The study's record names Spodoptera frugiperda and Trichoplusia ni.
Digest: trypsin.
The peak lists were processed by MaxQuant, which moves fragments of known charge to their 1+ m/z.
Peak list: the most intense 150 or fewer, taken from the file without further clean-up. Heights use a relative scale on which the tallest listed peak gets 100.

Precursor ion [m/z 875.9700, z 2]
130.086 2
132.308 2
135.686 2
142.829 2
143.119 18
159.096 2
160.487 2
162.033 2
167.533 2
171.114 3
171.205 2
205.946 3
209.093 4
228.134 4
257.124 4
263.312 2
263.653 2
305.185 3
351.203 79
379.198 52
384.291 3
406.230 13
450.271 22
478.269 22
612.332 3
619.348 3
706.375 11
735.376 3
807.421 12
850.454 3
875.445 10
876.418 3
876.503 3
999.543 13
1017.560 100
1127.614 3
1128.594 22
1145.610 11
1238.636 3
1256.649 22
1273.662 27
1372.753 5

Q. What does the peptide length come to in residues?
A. 17 residues in total.

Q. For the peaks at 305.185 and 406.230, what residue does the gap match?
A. The spacing of 101.045 matches threonine (T), whose residue mass is 101.048.

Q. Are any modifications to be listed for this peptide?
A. Yes. Modification entry: cyclisation to pyroglutamate on the N-terminus.

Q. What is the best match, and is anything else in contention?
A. [-17.0265]-QPGLVQQPLTSNVTGTK [high]

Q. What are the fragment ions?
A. 305.19 = y3 | 406.23 = y4 | 619.35 = y6 | 706.38 = y7 | 807.42 = y8 | 1017.56 = y10 | 1145.61 = y11 | 1273.66 = y12 | 1372.75 = y13 | 209.09 = b2 | 379.20 = b4 | 478.27 = b5 | 130.09 = y1-NH3 | 999.54 = y10-H2O | 1127.61 = y11-H2O | 1128.59 = y11-NH3 | 1256.65 = y12-NH3 | 351.20 = a4 | 450.27 = a5 | 143.12 = int(GL-CO) | 171.11 = int(GL) | 228.13 = int(VQ) | 257.12 = int(QQ) | 612.33 = int(PLTSNV)

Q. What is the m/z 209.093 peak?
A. m/z 209.093 is b2: the first 2 residues (QP), charge 1+.

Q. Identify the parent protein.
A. SAP30-binding protein (LOC118265914, A0A2H1W3S1, Spodoptera frugiperda), residues 254 to 270 (other genes whose proteins hold it: 1).

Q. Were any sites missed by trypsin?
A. No site was missed.

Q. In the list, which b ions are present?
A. b2, b4 and b5.